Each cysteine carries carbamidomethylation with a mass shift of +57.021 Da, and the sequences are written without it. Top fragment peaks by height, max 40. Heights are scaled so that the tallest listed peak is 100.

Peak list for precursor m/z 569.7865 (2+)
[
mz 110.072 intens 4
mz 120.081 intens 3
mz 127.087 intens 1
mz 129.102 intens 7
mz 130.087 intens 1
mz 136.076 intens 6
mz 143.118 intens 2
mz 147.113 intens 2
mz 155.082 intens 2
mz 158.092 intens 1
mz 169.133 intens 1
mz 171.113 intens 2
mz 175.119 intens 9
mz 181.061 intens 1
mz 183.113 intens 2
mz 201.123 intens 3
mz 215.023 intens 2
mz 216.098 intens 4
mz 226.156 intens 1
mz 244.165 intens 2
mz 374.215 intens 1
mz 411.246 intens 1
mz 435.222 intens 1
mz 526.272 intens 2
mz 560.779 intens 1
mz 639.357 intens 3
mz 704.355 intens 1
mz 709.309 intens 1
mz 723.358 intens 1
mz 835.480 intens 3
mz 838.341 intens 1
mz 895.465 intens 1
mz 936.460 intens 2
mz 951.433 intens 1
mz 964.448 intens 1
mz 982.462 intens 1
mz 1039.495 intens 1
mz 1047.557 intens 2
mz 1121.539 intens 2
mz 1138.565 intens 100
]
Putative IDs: {"VALEACVQAR, carrying a sodium ion in place of a proton (+21.982 Da) at an undetermined site": "40%"}
Neutral mass: 1137.558 Da
Annotated peaks: 143.118 (a(2)), 158.092 (y(1)-NH3), 171.113 (b(2)), 175.119 (y(1)), 374.215 (y(3)), 435.222 (b(4)), 560.779 (prec-H2O^2+), 704.355 (y(6)), 838.341 (y(7)-NH3), 936.460 (a(9)), 951.433 (y(8)-NH3), 964.448 (b(9)), 1039.495 (y(9)), 1138.565 (prec)

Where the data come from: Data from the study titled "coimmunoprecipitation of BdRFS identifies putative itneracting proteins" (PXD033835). The sample material stems from Brachypodium distachyon. Sample details: material: leaf; health: healthy; extract: co-immunoprecipitation eluate, in-gel trypsin digest. The proteins had been digested by trypsin. Instrument | Q Exactive HF. These are deconvoluted peaks, so an ion of higher charge, the precursor included, can appear at its 1+ m/z.